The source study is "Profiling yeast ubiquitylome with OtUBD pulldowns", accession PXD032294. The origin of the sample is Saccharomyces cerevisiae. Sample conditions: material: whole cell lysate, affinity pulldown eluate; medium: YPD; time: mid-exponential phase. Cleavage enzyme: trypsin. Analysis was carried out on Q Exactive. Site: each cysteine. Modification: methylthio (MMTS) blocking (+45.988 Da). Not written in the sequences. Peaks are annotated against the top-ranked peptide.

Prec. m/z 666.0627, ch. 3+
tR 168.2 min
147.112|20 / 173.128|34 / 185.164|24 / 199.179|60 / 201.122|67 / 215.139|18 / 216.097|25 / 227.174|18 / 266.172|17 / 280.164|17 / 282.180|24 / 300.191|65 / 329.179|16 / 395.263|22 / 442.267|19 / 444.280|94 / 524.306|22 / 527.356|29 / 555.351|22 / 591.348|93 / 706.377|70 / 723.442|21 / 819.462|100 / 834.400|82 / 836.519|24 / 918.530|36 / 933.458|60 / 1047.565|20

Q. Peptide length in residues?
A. Length: 18 residues.

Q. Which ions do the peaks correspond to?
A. 147.112 -> y_1 +K; 444.280 -> y_4 +PTV; 591.348 -> y_5 +F; 706.377 -> y_6 +D; 819.462 -> y_7 +L; 918.530 -> y_8 +V; 1047.565 -> y_9 +E; 227.174 -> b_2 +LL; 442.267 -> b_4 +SQ; 555.351 -> b_5 +I; 836.519 -> b_8 +PLA; 199.179 -> a_2; 527.356 -> a_5; 173.128 -> internal LS-CO; 201.122 -> internal LS; 216.097 -> internal SQ; 282.180 -> internal PLA; 329.179 -> internal LSQ; 395.263 -> internal IPLA; 524.306 -> internal PLALE

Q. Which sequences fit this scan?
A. LLSQIPLALEVLDFPTVK
P(correct): 0.99

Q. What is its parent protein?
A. Protein kinase-like protein SCY1 (SCY1, P53009), residues 479 to 496.

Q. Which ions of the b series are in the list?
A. b2, b4, b5 and b8.